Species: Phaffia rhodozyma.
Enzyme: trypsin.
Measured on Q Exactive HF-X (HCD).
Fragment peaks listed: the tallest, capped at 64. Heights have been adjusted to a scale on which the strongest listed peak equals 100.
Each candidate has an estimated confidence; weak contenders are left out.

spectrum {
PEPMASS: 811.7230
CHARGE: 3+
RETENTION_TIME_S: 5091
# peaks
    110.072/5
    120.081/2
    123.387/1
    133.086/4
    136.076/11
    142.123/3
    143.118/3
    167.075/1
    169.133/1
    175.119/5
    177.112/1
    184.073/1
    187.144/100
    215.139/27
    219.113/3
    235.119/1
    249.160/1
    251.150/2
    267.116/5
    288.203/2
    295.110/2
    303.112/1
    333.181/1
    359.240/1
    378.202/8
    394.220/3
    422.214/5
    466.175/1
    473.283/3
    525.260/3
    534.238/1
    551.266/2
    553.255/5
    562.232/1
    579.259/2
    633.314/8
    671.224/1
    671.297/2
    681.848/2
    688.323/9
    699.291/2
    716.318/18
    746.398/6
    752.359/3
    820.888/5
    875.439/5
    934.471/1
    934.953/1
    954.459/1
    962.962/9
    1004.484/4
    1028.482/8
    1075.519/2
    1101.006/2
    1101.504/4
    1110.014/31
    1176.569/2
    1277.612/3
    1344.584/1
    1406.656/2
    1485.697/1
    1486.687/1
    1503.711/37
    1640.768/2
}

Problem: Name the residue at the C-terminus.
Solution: It is arginine (R).

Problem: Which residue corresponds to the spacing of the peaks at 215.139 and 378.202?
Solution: With a residue mass of 163.063, tyrosine (Y) matches the gap of 163.063.

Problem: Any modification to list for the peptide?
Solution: Yes, this peptide has carbamidomethylation on C17.

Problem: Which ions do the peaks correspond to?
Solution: 175.119 (y1), 288.203 (y2), 359.240 (y3), 473.283 (y4), 633.314 (y5), 746.398 (y6), 875.439 (y7), 1004.484 (y8), 1075.519 (y9), 1176.569 (y10), 1277.612 (y11), 1406.656 (y12), 1503.711 (y13), 752.359 (y13 2+), 1640.768 (y14), 820.888 (y14 2+), 962.962 (y17 2+), 1028.482 (y18 2+), 1110.014 (y19 2+), 215.139 (b2), 378.202 (b3), 1485.697 (y13-H2O), 1486.687 (y13-NH3), 1101.006 (y19-H2O 2+), 1101.504 (y19-NH3 2+), 187.144 (a2), 235.119 (HP internal), 251.150 (LH internal), 267.116 (YM-CO internal), 295.110 (YM internal), 303.112 (MGN internal), 422.214 (GNLH internal), 466.175 (YMGN internal), 110.072 (immonium H), 136.076 (immonium Y)

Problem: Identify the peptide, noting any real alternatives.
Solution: TIYMGNLHPETTAEELC[Carbamidomethyl]NAIR
Estimated probability: 99%

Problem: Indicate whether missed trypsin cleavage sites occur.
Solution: Missed sites: 0.

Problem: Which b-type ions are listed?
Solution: b2 and b3.

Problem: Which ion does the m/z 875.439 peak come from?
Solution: The ion y7 gives the peak at m/z 875.439; it corresponds to the last 7 residues (ELCNAIR), charge 1+.